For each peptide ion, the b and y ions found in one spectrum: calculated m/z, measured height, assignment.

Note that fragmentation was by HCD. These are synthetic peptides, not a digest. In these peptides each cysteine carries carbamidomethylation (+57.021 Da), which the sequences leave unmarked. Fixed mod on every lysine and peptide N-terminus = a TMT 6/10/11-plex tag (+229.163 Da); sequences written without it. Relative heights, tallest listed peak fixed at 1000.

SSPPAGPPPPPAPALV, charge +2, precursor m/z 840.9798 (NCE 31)
231.170, int 272 <y2+>
302.207, int 37 <y3+>
317.202, int 37 <b1+>
399.260, int 790 <y4+>
404.234, int 136 <b2+>
501.287, int 49 <b3+>
567.350, int 62 <y6+>
664.403, int 259 <y7+>
669.377, int 247 <b5+>
726.398, int 1000 <b6+>
761.456, int 222 <y8+>
823.451, int 469 <b7+>
858.508, int 160 <y9+>
920.504, int 272 <b8+>
955.561, int 74 <y10+>
1012.583, int 12 <y11+>
1017.557, int 99 <b9+>
1114.609, int 25 <b10+>
1277.725, int 12 <y14+>
1282.699, int 568 <b12+>
1450.789, int 12 <b14+>

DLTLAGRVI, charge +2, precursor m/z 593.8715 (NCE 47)
132.102, int 140 <y1+>
231.170, int 340 <y2+>
345.197, int 960 <b1+>
387.271, int 80 <y3+>
444.293, int 120 <y4+>
458.281, int 510 <b2+>
478.790, int 110 <b7++>
515.330, int 230 <y5+>
559.329, int 1000 <b3+>
628.414, int 150 <y6+>
672.413, int 550 <b4+>
729.462, int 370 <y7+>
743.450, int 250 <b5+>
800.472, int 260 <b6+>
842.546, int 520 <y8+>

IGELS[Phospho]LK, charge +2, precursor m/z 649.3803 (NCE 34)
343.254, int 640 <b1+>
376.276, int 1000 <y1+>
400.276, int 150 <b2+>
489.360, int 620 <y2+>
529.318, int 600 <b3+>
642.402, int 320 <b4+>

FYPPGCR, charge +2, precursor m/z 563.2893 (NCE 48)
175.119, int 430 <y1+>
335.150, int 70 <y2+>
377.239, int 1000 <b1+>
392.171, int 50 <y3+>
489.224, int 180 <y4+>
540.302, int 810 <b2+>
586.277, int 310 <y5+>
637.355, int 10 <b3+>
749.340, int 70 <y6+>
791.429, int 20 <b5+>

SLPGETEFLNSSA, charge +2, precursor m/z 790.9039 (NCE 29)
177.087, int 90 <y2+>
264.119, int 110 <y3+>
317.202, int 70 <b1+>
378.162, int 140 <y4+>
430.286, int 470 <b2+>
491.246, int 70 <y5+>
584.361, int 30 <b4+>
638.314, int 40 <y6+>
713.403, int 360 <b5+>
814.451, int 200 <b6+>
943.493, int 1000 <b7+>
1090.562, int 680 <b8+>
1151.521, int 50 <y11+>
1203.646, int 470 <b9+>
1317.689, int 130 <b10+>